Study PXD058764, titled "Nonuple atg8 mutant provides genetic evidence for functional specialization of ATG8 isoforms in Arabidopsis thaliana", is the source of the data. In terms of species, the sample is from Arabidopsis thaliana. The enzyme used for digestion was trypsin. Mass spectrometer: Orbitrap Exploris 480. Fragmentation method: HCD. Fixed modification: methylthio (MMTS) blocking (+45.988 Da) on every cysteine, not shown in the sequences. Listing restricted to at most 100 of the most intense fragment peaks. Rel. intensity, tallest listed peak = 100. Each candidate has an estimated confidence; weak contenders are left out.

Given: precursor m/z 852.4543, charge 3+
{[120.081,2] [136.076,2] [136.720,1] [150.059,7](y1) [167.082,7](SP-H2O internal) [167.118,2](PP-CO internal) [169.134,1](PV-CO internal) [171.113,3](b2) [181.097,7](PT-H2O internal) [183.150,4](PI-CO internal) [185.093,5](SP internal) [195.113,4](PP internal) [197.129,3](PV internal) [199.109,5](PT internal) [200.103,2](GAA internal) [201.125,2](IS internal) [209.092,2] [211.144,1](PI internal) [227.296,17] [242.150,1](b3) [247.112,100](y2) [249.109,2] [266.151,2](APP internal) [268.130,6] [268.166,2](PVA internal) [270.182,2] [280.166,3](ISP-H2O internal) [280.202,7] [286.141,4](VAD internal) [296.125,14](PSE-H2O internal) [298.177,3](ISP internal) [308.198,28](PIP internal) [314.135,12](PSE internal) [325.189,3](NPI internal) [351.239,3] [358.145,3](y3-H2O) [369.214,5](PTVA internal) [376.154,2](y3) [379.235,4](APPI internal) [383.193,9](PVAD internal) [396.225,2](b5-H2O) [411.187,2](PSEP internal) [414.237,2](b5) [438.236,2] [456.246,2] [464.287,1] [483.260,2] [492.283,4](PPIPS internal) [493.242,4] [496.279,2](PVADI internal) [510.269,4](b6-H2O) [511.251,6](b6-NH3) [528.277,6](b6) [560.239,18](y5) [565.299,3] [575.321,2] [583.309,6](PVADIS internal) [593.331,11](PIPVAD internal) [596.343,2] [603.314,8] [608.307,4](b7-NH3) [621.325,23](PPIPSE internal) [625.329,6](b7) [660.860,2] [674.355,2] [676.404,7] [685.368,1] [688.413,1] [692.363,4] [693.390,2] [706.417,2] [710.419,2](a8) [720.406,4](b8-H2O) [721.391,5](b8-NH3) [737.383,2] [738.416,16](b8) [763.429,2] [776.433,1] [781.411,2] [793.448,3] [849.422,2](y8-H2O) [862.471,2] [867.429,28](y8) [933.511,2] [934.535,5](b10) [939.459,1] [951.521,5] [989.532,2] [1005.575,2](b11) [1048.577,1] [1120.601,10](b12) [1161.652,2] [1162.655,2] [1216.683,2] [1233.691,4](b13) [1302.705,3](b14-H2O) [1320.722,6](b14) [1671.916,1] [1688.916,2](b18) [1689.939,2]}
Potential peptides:
- IGAATNPIPVADISPTVAPPIPSEPM 99%
Mods: none
Molecular formula: C115H187N27O36S
Mass error: +2.3 ppm
Bond coverage: 16 of 25
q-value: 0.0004
Precursor neutral mass: 2554.341 Da
Peptide ends: one end was not made by the enzyme